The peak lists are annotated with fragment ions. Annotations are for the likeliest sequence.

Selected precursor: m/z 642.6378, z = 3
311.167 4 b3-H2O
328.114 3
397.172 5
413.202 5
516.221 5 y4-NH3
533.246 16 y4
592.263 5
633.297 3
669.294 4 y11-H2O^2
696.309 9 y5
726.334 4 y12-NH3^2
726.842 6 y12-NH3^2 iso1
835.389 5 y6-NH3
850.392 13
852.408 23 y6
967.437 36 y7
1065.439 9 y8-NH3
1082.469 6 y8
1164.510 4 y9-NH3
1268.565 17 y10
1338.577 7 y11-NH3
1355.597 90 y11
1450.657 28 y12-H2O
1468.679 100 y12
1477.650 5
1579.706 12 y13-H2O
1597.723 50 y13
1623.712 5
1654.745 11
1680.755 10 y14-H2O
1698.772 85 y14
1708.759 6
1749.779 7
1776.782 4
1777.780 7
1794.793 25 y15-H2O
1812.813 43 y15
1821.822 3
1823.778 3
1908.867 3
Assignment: LNTELSSVDDRYPTC[+57.0215]R - 99%
PTMs: carbamidomethylation on C15
Calculated monoisotopic mass: 1924.8949 Da
Intensity explained: 87%
Bond coverage: 11 of 15
Order taken from the database: S7-V8, P13-R16

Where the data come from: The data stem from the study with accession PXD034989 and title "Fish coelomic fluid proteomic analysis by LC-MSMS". Proteolysis: trypsin. Which instrument? timsTOF Pro.